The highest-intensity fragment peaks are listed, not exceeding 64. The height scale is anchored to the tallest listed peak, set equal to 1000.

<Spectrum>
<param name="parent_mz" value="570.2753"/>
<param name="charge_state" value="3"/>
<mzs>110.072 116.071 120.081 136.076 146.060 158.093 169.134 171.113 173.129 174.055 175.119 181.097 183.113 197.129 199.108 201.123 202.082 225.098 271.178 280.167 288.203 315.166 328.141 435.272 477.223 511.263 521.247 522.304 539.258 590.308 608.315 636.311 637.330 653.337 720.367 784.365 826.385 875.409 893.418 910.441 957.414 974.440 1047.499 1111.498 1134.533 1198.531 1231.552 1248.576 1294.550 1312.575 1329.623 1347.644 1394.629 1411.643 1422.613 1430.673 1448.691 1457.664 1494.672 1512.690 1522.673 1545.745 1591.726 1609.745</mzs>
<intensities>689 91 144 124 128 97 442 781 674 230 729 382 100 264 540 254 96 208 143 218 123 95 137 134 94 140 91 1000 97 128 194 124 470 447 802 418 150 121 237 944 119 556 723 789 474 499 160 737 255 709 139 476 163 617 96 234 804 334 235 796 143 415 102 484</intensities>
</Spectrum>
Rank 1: VPTVNSHW[Trp->Kynurenin]M[Oxidation]DSFIR
How sure: 90%
Molecular formula: C75H113N21O23S
Theoretical neutral mass: 1707.8039 Da
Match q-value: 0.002
Neutral mass: 1707.804 Da
Stretches of unproven order: none
Identified fragments:
ion	m/z
H immonium	110.072
F immonium	120.081
y1-17	158.093
a2	169.134
int. PT-28	171.113
int. TV-28	173.129
y1	175.119
int. PT-18	181.097
int. TV-18	183.113
b2	197.129
int. PT	199.108
int. TV	201.123
int. NS	202.082
int. SH	225.098
y2-17	271.178
b3-18	280.167
y2	288.203
int. TVN	315.166
int. HW[Trp->Kynurenin]	328.141
y3	435.272
y4	522.304
int. PTVNSH	636.311
y5	637.330
y6-64	720.367
y6	784.365
y7-64	910.441
y7-17	957.414
y7	974.440
y8-64	1047.499
y8	1111.498
y9-64	1134.533
y9	1198.531
y10-64	1248.576
y10	1312.575
y11-64	1347.644
y11	1411.643
y12-64	1448.691
y12-18	1494.672
y12	1512.690
y13-64	1545.745
y13-18	1591.726
y13	1609.745

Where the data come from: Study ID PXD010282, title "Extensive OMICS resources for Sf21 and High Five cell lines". Species in the dataset: Spodoptera frugiperda and Trichoplusia ni. Recorded for this sample: strain: Sf21; material: cells; extract: tryptic peptides, high pH reversed-phase prefractionated; method: MaxQuant Andromeda peak list, HCD FTMS. Digested with trypsin. Where isotope peaks gave a fragment's charge, it was converted to its singly charged m/z.